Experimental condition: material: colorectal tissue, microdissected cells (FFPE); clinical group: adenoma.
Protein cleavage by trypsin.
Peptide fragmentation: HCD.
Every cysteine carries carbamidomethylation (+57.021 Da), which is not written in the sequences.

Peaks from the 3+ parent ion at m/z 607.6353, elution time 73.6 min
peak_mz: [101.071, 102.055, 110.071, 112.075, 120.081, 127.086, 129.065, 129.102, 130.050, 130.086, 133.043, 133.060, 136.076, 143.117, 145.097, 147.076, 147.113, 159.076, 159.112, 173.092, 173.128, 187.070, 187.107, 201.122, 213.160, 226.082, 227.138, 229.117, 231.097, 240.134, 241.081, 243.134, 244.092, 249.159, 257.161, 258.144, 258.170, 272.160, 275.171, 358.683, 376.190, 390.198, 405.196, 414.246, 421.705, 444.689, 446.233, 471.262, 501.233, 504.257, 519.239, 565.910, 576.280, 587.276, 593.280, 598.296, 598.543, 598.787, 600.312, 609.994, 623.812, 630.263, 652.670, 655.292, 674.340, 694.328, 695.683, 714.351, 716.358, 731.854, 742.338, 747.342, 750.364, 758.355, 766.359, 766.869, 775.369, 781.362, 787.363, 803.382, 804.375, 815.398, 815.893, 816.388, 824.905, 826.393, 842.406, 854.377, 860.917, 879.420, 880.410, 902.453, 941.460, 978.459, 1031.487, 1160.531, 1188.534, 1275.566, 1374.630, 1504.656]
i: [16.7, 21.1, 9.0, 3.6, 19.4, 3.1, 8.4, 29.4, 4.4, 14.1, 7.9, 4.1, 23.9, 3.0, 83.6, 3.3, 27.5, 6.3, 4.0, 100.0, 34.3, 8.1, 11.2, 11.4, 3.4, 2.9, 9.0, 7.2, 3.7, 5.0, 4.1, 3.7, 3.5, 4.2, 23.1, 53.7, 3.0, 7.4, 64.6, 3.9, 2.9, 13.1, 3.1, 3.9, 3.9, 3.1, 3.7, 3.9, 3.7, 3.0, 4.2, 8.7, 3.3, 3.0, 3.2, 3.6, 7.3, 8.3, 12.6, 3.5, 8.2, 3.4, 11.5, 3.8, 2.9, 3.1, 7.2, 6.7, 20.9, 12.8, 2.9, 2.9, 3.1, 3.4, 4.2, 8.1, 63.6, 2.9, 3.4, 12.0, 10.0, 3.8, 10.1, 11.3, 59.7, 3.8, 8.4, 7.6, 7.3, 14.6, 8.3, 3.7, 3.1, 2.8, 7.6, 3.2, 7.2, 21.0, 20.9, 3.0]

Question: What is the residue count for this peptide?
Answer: 16 amino acid residues.

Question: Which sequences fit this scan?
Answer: TAVSSELRTEVEEN[Deamidated]QK
Chance of being right: 99%

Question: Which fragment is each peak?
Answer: Q immonium 101.071; E immonium 102.055; y1-H2O 129.102; y1-NH3 130.086; a2 145.097; y1 147.113; int VS-CO 159.112; b2 173.092; int VS 187.107; int EV-CO 201.122; int EV 229.117; int TE 231.097; int EL 243.134; int N[Deamidated]Q 244.092; y2-H2O 257.161; y2-NH3 258.144; b3 272.160; y2 275.171; y3 390.198; y4-H2O 501.233; y4 519.239; y10++ 623.812; y5-H2O 630.263; b13++ 716.358; y12++ 731.854; y6 747.342; y13-H2O++ 766.359; y13++ 775.369; y14-H2O++ 815.893; y14-NH3++ 816.388; y14++ 824.905

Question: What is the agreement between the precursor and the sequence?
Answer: Computed m/z 607.6339, giving +2.3 ppm error.

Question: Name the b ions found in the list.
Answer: b2, b3 and b13.